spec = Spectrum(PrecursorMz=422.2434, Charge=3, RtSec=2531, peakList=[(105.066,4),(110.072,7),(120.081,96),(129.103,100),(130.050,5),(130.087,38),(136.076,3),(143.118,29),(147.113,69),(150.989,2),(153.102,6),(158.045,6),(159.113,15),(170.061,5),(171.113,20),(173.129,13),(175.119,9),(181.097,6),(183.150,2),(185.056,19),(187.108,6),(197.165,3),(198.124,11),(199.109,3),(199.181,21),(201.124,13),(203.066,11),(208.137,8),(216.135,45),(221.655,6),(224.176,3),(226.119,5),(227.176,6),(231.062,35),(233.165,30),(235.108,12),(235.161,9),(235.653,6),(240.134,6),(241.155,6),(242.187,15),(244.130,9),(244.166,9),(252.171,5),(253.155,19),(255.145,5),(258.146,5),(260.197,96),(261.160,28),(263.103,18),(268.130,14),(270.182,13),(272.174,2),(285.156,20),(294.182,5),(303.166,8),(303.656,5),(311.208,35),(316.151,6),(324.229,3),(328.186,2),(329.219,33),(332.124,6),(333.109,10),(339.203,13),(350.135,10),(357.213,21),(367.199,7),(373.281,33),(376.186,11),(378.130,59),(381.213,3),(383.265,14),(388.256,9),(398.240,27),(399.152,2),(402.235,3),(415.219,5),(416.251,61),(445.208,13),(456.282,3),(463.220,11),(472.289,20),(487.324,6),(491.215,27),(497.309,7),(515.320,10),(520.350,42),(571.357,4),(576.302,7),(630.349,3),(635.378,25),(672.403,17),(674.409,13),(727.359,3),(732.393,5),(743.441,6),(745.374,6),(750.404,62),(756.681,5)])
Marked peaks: 147.113 = y1+, 260.197 = y2+, 373.281 = y3+, 520.350 = y4+, 635.378 = y5+, 750.404 = y6+, 216.135 = b2+, 329.219 = b3+, 416.251 = b4+, 515.320 = b5+, 630.349 = b6+, 745.374 = b7+, 129.103 = y1-H2O+, 130.087 = y1-NH3+, 242.187 = y2-H2O+, 732.393 = y6-H2O+, 198.124 = b2-H2O+, 199.109 = b2-NH3+, 311.208 = b3-H2O+, 398.240 = b4-H2O+, 497.309 = b5-H2O+, 727.359 = b7-H2O+, 388.256 = a4+, 487.324 = a5+, 159.113 = int(SV-CO), 173.129 = int(IS-CO), 187.108 = int(SV), 199.181 = int(II-CO), 201.124 = int(IS), 203.066 = int(N[Deamidated]D-CO), 227.176 = int(II), 231.062 = int(N[Deamidated]D), 233.165 = int(FI-CO), 235.108 = int(DF-CO), 261.160 = int(FI), 263.103 = int(DF), 376.186 = int(DFI), 378.130 = int(N[Deamidated]DF), 415.219 = int(ISVN[Deamidated]), 491.215 = int(N[Deamidated]DFI), 120.081 = Imm-F
Assignment: SKISVN[Deamidated]DFIIK
How sure: 99%
PTMs: deamidation on N6; Chemical formula: C58H97N13O18; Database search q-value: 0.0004; From protein: Dihydrolipoyllysine-residue acetyltransferase component of pyruvate dehydrogenase complex, mitochondrial (DLAT, P10515); Location: 472-482; Order taken from the database: S1-K2

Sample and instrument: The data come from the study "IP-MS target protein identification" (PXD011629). Digest: trypsin. Fragmentation was carried out by HCD.